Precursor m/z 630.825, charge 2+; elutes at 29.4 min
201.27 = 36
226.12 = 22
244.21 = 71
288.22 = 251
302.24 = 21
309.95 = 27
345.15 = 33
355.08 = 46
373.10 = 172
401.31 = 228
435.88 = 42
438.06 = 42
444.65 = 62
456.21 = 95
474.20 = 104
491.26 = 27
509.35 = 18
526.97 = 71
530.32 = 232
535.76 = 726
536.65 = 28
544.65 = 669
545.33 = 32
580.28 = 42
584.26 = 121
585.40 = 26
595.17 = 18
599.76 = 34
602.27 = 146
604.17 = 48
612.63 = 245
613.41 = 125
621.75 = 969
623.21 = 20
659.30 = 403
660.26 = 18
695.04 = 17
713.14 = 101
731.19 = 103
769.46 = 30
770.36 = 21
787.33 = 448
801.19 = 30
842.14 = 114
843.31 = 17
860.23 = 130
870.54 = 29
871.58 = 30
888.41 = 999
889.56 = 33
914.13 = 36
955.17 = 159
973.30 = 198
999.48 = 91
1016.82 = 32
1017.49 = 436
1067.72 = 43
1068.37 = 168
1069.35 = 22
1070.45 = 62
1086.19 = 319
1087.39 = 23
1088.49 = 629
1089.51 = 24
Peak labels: y2 at 288.22 | y3 at 401.31 | y4 at 530.32 | y5 at 659.30 | y6 at 787.33 | y7 at 888.41 | y7²⁺ at 444.65 | y8 at 1017.49 | y9 at 1088.49 | y9²⁺ at 544.65 | y10²⁺ at 580.28 | b3 at 244.21 | b4 at 373.10 | b5 at 474.20 | b6 at 602.27 | b7 at 731.19 | b8 at 860.23 | b9 at 973.30 | y6-H2O at 769.46 | y7-H2O at 870.54 | y8-H2O at 999.48 | y9-H2O at 1070.45 | b3-H2O at 226.12 | b4-H2O at 355.08 | b5-H2O at 456.21 | b6-H2O at 584.26 | b7-H2O at 713.14 | b8-H2O at 842.14 | b10-H2O at 1068.37 | a4 at 345.15 | parent-H2O²⁺ at 621.75 | b6-H2O+i at 585.40 | y5+i at 660.26 | y7+i at 889.56 | y9+i at 1089.51
Top hit: TAAETQEELLR [99%]
Modifications: none
Molecular formula: C52H89N15O21
Protein match: Nascent polypeptide associated complex alpha chain (Os01g0938900, Q7F347)
Protein's organism: Oryza sativa
Observed mass: 1259.635 Da

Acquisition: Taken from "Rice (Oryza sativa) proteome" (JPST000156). The sample was sourced from Oryza sativa. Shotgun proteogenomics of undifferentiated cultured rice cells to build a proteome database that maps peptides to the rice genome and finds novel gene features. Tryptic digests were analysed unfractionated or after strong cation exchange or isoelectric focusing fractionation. Experimental condition: material: undifferentiated cultured cells; extract: tryptic digest; fraction: SCX flow-through. Peptides were generated by digestion with trypsin. Mass spectrometer LTQ Orbitrap, fragmentation CID. Fragments were measured at unit resolution, so match them within 0.5 m/z.